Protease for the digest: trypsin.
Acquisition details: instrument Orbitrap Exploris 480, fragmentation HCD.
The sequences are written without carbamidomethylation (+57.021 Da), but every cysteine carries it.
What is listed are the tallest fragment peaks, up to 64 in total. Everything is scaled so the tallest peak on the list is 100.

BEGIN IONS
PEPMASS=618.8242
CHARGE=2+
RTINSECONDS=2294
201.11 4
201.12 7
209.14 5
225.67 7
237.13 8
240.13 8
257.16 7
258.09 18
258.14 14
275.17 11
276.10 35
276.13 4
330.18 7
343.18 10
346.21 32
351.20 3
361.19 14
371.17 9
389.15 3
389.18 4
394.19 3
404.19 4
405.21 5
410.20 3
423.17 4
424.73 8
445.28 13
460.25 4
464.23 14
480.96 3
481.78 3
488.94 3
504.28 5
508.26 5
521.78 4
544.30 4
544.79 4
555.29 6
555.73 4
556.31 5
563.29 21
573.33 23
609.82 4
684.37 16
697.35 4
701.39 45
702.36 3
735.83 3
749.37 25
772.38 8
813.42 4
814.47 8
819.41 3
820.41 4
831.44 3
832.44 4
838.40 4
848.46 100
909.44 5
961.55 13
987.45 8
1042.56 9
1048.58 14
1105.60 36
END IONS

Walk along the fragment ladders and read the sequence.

From precursor m/z 618.8242 and charge 2+, the neutral mass comes to 1235.634 Da.

y ions, from the C-terminus, starting at water plus a proton (19.018):
y2 275.17: +256.15 = maybe K + Q; order not shown
y3 346.21: +71.04 = A
y4 445.28: +99.07 = V
y5 573.33: +128.05 = Q
y6 701.39: +128.06 = Q
y7 848.46: +147.07 = F
y8 961.55: +113.09 = L/I
y9 1048.58: +87.03 = S
y10 1105.60: +57.02 = G
What remains between the final y ion and the whole peptide (MH+)? 131.04 = M

Series: b; read from: N-terminus; start: a proton (1.007):
b? 276.10: +275.09 = maybe M(+15.99) + Q; order not shown
b? 389.18: +113.08 = L/I

These singly charged ions give only part of the sequence: MGSLFQQVA[256.15 Da]. Any L could be I.

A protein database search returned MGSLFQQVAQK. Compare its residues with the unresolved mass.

The gap of 256.15 is QK, calculated 256.154.
Whole peptide: calculated 1235.633 Da, measured 1235.634.

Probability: 0.99
Fragment ions: 848.46: y7; 701.39: y6; 1105.60: y10; 276.10: b3; 346.21: y3; 573.33: y5; 258.09: b3-H2O; 684.37: y6-NH3; 361.19: a4; 258.14: y2-NH3; 1048.58: y9; 445.28: y4; 961.55: y8; 275.17: y2; 371.17: b4-H2O; 424.73: y7++; 201.12: int. SL; 257.16: y2-H2O; 405.21: int. GSLF; 556.31: y5-NH3; 404.19: int. FQQ; 389.18: b4; 276.13: int. FQ; 544.79: y10-NH3++; 544.30: y10-H2O++; 609.82: prec-H2O++; 351.20: y6++; 831.44: y7-NH3